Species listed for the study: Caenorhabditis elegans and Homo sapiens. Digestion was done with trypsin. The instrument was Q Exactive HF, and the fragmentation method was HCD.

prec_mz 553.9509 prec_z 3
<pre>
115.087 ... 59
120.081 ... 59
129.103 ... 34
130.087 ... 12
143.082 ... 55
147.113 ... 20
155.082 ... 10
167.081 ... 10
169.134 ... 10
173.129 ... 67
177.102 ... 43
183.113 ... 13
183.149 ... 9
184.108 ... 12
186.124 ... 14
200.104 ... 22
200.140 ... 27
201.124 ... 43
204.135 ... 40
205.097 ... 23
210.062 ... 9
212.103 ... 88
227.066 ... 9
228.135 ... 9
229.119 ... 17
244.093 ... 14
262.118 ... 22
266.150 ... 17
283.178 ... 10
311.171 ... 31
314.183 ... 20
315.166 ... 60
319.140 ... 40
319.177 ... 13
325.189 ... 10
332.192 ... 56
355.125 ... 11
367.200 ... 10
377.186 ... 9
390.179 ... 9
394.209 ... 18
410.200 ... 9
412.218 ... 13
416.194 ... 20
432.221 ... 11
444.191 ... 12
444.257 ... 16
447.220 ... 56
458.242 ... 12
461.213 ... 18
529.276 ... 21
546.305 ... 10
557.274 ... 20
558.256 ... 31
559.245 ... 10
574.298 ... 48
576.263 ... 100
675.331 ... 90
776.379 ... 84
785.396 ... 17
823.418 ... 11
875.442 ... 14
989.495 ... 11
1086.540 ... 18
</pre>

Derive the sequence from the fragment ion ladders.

With a charge of 3+, the precursor at m/z 553.9509 amounts to 1658.831 Da as a neutral molecule.

Beginning at water plus a proton (19.018), read the y ions from the C-terminus:
y1 147.113: +128.095 = K
y2 204.135: +57.022 = G
y3 332.192: +128.057 = Q
y4 447.220: +115.028 = D
y5 576.263: +129.043 = E
y6 675.331: +99.068 = V
y7 776.379: +101.048 = T
y8 875.442: +99.063 = V
y9 989.495: +114.053 = N
y10 1086.540: +97.045 = P
Intact peptide (MH+) less the final y ion: 573.30 = a gap of unknown composition

b ions: N-terminus first, starting mass one proton (1.007):
b2 143.082: +142.075 = maybe A + A
b3 200.104: +57.022 = G
b5 461.213: +261.109 = a gap, perhaps F + N
b6 574.298: +113.085 = L/I
b8 785.396: +211.098 = a gap, perhaps N + P

Sequence with mass gaps: <142.075>G<261.109>LPNVTVEDQGK. Leu and Ile weigh the same, so both are written L.

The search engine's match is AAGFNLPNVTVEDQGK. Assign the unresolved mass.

Gap 142.075 -> AA (142.074)
Gap 261.109 -> FN (261.111)
The peptide's calculated mass is 1658.826 Da.

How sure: secure, 99%
Identified fragments:
576.26 → y(5)
675.33 → y(6)
212.10 → internal-PN
776.38 → y(7)
173.13 → internal-VT-CO
315.17 → y(3)-NH3
120.08 → imm. F
115.09 → a(2)
447.22 → y(4)
332.19 → y(3)
143.08 → b(2)
574.30 → b(6)
177.10 → internal-GF-CO
201.12 → internal-VT
204.14 → y(2)
319.14 → internal-GFN
129.10 → y(1)-H2O
311.17 → internal-PNV
558.26 → y(5)-H2O
200.14 → internal-NL-CO
205.10 → internal-GF
262.12 → internal-FN
200.10 → b(3)
557.27 → b(6)-NH3
147.11 → y(1)
314.18 → y(3)-H2O
1086.54 → y(10)
461.21 → b(5)
229.12 → internal-VE
785.40 → b(8)
875.44 → y(8)
244.09 → internal-DQ
186.12 → y(2)-H2O
183.11 → internal-VT-H2O
412.22 → internal-PNVT
444.19 → b(5)-NH3
130.09 → y(1)-NH3
184.11 → internal-PN-CO
989.50 → y(9)
546.31 → a(6)
325.19 → internal-NLP
390.18 → internal-AGFN
228.14 → internal-NL